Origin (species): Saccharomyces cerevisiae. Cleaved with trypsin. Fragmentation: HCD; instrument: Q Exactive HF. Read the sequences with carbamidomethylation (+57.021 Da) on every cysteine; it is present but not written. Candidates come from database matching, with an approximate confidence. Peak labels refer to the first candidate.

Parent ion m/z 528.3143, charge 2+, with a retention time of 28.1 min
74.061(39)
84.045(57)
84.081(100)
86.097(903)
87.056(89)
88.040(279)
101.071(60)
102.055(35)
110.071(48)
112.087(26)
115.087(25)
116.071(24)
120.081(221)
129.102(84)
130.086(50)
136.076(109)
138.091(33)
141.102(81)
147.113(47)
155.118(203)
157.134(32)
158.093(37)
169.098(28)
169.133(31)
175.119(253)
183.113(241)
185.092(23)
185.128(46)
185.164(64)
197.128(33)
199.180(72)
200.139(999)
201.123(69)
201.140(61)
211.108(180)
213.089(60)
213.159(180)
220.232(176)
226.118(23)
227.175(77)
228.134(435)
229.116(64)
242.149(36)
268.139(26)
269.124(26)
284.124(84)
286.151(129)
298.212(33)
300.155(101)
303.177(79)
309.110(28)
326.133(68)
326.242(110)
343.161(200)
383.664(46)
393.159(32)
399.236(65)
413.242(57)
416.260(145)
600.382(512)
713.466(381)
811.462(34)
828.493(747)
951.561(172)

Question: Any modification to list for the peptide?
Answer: No, none.

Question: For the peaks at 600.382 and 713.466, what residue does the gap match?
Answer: The gap is 113.084, which matches leucine or isoleucine (L/I), residue mass 113.084.

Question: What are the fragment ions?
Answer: 175.12 y1 +R | 303.18 y2 +Q | 416.26 y3 +L | 600.38 y5 +AL | 713.47 y6 +I | 828.49 y7 +D | 228.13 b2 +NL | 343.16 b3 +D | 158.09 y1-NH3 | 286.15 y2-NH3 | 399.24 y3-NH3 | 811.46 y7-NH3 | 211.11 b2-NH3 | 326.13 b3-NH3 | 87.06 a1 | 200.14 a2 | 157.13 int IA-CO | 185.13 int IA | 199.18 int LL-CO | 227.18 int LL | 242.15 int LQ | 298.21 int IAL | 300.16 int DIA | 413.24 int LDIA | 84.05 imm. Q-NH3 | 86.10 imm. L/I | 88.04 imm. D | 101.07 imm. Q | 112.09 imm. R-NH3

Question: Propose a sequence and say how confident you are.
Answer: NLDIALLQR [0.99]

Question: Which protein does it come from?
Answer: E3 ubiquitin-protein ligase linker protein MMS1 (MMS1, Q06211), residues 605 to 613.